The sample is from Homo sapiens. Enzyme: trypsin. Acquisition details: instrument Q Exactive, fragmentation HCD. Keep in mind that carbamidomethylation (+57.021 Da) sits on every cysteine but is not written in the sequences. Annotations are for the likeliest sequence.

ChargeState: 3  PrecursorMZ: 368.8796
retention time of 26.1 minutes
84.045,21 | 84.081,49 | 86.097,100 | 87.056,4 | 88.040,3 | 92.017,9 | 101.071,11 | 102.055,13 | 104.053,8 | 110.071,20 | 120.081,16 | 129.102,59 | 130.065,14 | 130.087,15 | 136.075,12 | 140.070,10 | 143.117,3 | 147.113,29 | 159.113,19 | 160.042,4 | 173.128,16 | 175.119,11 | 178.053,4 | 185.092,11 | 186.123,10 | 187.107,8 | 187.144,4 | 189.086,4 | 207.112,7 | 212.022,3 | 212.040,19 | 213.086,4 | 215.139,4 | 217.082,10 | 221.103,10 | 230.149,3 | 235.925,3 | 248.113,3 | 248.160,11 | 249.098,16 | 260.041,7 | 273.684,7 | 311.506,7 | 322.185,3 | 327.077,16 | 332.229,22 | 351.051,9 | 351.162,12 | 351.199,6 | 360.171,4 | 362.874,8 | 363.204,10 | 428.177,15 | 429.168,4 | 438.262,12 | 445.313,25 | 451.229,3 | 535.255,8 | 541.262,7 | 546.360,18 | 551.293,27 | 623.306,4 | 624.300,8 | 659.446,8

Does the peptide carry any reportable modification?
No, nothing to report.

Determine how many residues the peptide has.
Residues: 10.

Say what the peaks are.
147.113 y1+; 332.229 y3+; 445.313 y4+; 546.360 y5+; 273.684 y5++; 659.446 y6+; 438.262 y8++; 129.102 y1-H2O+; 130.087 y1-NH3+; 213.086 b2-NH3+; 428.177 b4-H2O+; 541.262 b5-H2O+; 101.071 a1+; 362.874 prec-H2O+++; 363.204 prec-NH3+++; 84.045 immonium E-H2O; 84.081 immonium K-NH3; 86.097 immonium L/I; 102.055 immonium E

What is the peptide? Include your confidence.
{"QTSELTLGKK": "firm, 99%"}

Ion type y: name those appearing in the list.
y1, y3, y4, y5, y6 and y8.

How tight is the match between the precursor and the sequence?
Error in ppm: -1.5 (calculated m/z 368.8802).

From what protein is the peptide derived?
Zinc finger protein 624 (ZNF624, Q9P2J8), residues 259 to 268.

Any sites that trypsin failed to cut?
Missed cleavage count: 1; located after K9.